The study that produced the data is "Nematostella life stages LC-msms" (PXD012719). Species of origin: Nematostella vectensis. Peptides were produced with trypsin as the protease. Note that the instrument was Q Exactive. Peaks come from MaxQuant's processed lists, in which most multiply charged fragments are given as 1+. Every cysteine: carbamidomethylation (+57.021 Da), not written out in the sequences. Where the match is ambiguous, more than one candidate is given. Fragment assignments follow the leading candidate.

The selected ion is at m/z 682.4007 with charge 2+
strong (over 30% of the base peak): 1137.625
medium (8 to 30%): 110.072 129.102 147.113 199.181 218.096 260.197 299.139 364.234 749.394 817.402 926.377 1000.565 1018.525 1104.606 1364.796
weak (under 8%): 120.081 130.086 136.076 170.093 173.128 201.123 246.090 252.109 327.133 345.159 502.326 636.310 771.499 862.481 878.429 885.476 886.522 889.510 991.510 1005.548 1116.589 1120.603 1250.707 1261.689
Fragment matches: y1 +K (147.113); y2 +L (260.197); y4 +LE (502.326); y7 +GVI (771.499); y8 +D (886.522); y9 +N (1000.565); y10 +H (1137.625); y11 +I (1250.707); b3 +LIH (364.234); b7 (749.394); b8 +I (862.481); b10 +LE (1104.606); y1-H2O (129.102); y1-NH3 (130.086); y10-NH3 (1120.603); a2 (199.181); internal HN (252.109); imm. H (110.072)
Candidate: LIHNDGVILELK [0.99]
PTMs: none
Elemental formula: C62H106N16O18
Cleavages seen: 9 of 11
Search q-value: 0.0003
Stretches of unproven order: G6-V7, L9-E10